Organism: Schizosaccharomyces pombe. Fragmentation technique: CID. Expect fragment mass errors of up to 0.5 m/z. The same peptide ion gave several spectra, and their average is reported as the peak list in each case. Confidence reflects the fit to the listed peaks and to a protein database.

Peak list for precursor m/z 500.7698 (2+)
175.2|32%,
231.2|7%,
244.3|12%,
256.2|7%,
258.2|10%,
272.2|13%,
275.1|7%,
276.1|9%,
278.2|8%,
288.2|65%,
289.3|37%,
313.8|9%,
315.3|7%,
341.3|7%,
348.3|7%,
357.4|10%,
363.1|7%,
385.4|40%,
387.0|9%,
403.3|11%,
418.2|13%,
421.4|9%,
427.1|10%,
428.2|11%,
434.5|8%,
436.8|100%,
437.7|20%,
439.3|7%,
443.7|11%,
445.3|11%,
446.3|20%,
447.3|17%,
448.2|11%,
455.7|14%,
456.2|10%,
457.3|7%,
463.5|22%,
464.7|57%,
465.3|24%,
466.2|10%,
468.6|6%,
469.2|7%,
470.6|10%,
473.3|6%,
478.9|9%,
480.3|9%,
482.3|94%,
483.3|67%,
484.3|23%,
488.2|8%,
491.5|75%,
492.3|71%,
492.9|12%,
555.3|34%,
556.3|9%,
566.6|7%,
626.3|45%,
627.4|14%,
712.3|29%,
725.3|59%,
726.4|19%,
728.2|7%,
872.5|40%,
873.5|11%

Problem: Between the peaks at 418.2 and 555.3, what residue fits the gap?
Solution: Taking the difference yields 137.1, in agreement with histidine (H), residue mass 137.1.

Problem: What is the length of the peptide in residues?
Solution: 8 residues in total.

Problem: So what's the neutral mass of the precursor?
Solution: It is 999.525 Da, since (m/z − 1.00728) × 2 gives that value.

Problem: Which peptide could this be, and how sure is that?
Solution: KFVAHENR
Certainty: 0.99
Could also be: none found

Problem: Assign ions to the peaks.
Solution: 175.2 (y1) | 418.2 (y3) | 555.3 (y4) | 278.2 (y4 2+) | 626.3 (y5) | 313.8 (y5 2+) | 725.3 (y6) | 872.5 (y7) | 436.8 (y7 2+) | 276.1 (b2) | 446.3 (b4) | 712.3 (b6) | 272.2 (y2-NH3) | 258.2 (b2-H2O) | 491.5 (p-H2O 2+) | 556.3 (y4 M+1) | 627.4 (y5 M+1) | 726.4 (y6 M+1) | 873.5 (y7 M+1)